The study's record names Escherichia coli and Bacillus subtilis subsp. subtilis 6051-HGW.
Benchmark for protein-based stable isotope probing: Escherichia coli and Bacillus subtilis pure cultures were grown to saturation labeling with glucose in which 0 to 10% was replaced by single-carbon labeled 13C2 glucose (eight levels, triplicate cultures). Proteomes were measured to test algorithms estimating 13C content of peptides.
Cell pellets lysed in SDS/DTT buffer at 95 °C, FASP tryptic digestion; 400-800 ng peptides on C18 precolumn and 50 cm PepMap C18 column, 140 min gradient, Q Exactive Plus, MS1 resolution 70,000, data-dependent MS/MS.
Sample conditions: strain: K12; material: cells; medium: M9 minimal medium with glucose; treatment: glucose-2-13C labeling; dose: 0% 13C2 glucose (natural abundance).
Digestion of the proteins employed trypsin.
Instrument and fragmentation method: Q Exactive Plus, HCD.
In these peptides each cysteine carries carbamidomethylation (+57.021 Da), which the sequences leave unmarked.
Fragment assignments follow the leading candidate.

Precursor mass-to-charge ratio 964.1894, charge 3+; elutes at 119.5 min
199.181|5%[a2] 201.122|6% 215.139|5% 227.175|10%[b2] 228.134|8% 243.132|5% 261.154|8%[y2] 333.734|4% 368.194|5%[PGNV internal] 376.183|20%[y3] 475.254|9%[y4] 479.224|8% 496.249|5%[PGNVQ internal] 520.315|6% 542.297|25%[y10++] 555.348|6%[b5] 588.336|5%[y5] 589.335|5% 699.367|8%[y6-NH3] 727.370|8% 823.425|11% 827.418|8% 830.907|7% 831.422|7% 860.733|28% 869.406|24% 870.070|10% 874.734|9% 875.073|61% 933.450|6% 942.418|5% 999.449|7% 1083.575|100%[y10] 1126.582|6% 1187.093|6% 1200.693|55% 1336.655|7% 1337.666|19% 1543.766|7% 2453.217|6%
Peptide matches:
#1 LLLTNPLGSTELELNAQPGNVQLVDNK (prob. 90%)
Precursor mass error: +0.6 ppm
Explained intensity: 38%
Protein: Outer-membrane lipoprotein LolB (lolB, P61321)
Taxon: Escherichia coli
Residues the ladder does not order: L3-N5, P6-Q17, P18-Q22, N26-K27